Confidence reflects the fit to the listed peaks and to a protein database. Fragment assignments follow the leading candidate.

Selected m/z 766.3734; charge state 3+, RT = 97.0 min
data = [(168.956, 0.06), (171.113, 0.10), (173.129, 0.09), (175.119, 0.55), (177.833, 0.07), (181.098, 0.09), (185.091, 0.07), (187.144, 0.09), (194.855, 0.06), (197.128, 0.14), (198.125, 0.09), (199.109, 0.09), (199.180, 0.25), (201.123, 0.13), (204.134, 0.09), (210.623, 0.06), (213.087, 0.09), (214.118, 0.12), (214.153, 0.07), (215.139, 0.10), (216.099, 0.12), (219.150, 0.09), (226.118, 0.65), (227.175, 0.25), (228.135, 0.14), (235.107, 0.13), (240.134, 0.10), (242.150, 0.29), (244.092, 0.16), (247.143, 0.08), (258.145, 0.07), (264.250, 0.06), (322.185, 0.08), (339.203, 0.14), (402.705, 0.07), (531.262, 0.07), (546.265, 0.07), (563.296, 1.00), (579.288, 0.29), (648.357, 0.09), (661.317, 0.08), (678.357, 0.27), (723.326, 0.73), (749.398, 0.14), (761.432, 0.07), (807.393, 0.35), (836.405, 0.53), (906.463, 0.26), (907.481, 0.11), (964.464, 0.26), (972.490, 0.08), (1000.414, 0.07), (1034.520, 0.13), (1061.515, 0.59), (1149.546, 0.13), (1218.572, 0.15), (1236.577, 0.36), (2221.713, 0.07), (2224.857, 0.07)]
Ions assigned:
m/z 175.119: y1
m/z 185.091: int(SP)
m/z 214.153: a2
m/z 216.099: int(QD-CO)
m/z 226.118: int(PQ)
m/z 228.135: int(VQ)
m/z 235.107: int(SF)
m/z 242.150: b2
m/z 244.092: int(QD)
m/z 322.185: y2
m/z 339.203: int(PQL)
m/z 531.262: y9²⁺
m/z 546.265: y5-NH3
m/z 563.296: y5
m/z 579.288: b5
m/z 678.357: b6
m/z 723.326: y6
m/z 807.393: b7
m/z 836.405: y7
m/z 906.463: b8
m/z 964.464: y8
m/z 1034.520: b9
m/z 1061.515: y9
m/z 1149.546: b10
m/z 1218.572: b11-H2O
m/z 1236.577: b11
Hits: {"LQAEHVEVQDSPQLC[Carbamidomethyl]PGSFR": "99%"}
Chemical formula: C98H153N29O33S
Theoretical neutral mass: 2296.0906 Da
Mass error: +3.4 ppm
Backbone bonds with an ion: 14 of 19
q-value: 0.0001
Precursor neutral mass: 2296.098 Da
Residues the ladder does not order: L1-Q2, A3-H5, P16-S18

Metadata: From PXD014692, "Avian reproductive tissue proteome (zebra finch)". Derived from Taeniopygia guttata. The proteins underwent trypsin digestion. Spectra were acquired by HCD fragmentation; the instrument was Q Exactive.